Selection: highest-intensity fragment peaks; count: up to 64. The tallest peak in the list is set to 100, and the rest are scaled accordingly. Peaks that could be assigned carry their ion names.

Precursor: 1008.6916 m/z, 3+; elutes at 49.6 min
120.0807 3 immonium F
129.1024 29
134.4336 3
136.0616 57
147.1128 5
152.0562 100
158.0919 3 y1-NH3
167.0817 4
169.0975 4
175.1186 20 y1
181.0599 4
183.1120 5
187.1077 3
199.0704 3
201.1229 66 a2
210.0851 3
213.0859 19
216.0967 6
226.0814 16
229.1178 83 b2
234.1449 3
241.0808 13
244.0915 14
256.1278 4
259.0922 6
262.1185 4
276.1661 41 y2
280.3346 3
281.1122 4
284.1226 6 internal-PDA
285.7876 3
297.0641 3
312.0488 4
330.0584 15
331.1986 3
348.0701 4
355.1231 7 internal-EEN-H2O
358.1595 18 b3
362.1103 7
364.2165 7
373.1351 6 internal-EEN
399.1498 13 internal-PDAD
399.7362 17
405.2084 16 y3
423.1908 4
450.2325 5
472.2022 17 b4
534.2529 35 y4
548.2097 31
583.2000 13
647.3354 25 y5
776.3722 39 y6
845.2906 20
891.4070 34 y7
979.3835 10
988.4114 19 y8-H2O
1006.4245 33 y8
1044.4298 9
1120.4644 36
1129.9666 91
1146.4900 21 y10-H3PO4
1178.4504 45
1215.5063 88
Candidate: VEENPDADS[Phospho]DFDAKS[Phospho]S[Phospho]ADDEIEETR (prob. 80%)

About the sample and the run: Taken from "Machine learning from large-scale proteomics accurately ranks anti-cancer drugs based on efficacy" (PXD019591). Sample organism: Homo sapiens. The sample: material: cancer cell line. Peptides were generated by digestion with trypsin. Instrument: Q Exactive Plus.